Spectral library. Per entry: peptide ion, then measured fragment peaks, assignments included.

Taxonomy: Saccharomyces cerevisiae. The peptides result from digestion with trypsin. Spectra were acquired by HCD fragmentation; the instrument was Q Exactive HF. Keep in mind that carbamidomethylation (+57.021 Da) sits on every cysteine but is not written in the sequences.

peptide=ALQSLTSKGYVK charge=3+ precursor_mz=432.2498
98.985, 99
101.071, 240 (imm Q)
116.071, 67
120.081, 166
129.102, 685 (y1-H2O)
130.086, 359 (y1-NH3)
131.118, 72
136.076, 498 (imm Y)
141.102, 589
142.123, 84
147.113, 376 (y1)
157.134, 999 (a2)
171.076, 85
173.128, 295 (int(SL-CO))
175.119, 163
185.128, 153 (b2)
187.144, 152 (int(LT-CO))
198.088, 107
201.124, 100 (int(SL))
215.139, 80 (int(LT))
216.134, 108 (int(SK))
219.538, 163
219.565, 451
237.124, 100
244.165, 69
246.182, 106 (y2)
255.144, 67
258.131, 95
288.170, 91
289.174, 277 (y5-NH3++)
317.167, 103
413.874, 238
414.080, 70
414.869, 262
450.834, 76
466.267, 185 (y4)
547.298, 70 (y10-NH3++)
594.362, 68 (y5)
681.393, 198 (y6)
782.436, 159 (y7)
How sure: secure

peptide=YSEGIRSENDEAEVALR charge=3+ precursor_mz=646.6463
136.075, 999 (imm Y)
175.118, 208 (y1)
178.086, 161
183.113, 91
201.088, 93 (int(EA))
223.107, 251 (a2)
271.715, 80
322.186, 130
359.236, 148 (y3)
359.378, 75
430.883, 77
447.864, 82
458.308, 270 (y4)
507.266, 71
566.559, 71
582.751, 69
587.351, 168 (y5)
658.386, 222 (y6)
746.771, 107
746.894, 100
779.891, 158 (y14++)
829.901, 70
835.380, 90
844.431, 143
844.910, 103
887.645, 81
887.924, 271 (y16++)
888.411, 85
988.434, 154
1411.348, 82
1959.294, 95
How sure: secure

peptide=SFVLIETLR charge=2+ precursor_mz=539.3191
84.045, 69 (imm E-H2O)
84.081, 183
86.097, 608 (imm L/I)
87.056, 70
104.053, 51
110.072, 46
120.081, 280 (imm F)
121.028, 54
129.102, 142
130.086, 63
136.076, 93
141.102, 47
143.118, 59
147.113, 87
158.092, 48 (y1-NH3)
169.133, 61
175.119, 251 (y1)
181.096, 44
185.165, 124 (int(VL-CO))
197.129, 49 (int(TL-H2O))
199.180, 42
201.087, 102
207.113, 999 (a2)
213.089, 55
213.159, 66 (int(VL))
215.139, 89 (int(TL))
217.136, 55
220.573, 216
231.064, 58
235.107, 644 (b2)
261.155, 56
301.058, 43
312.154, 50
334.176, 181 (b3)
340.151, 117
389.250, 106 (y3)
518.293, 221 (y4)
631.377, 418 (y5)
744.461, 512 (y6)
843.531, 247 (y7)
How sure: secure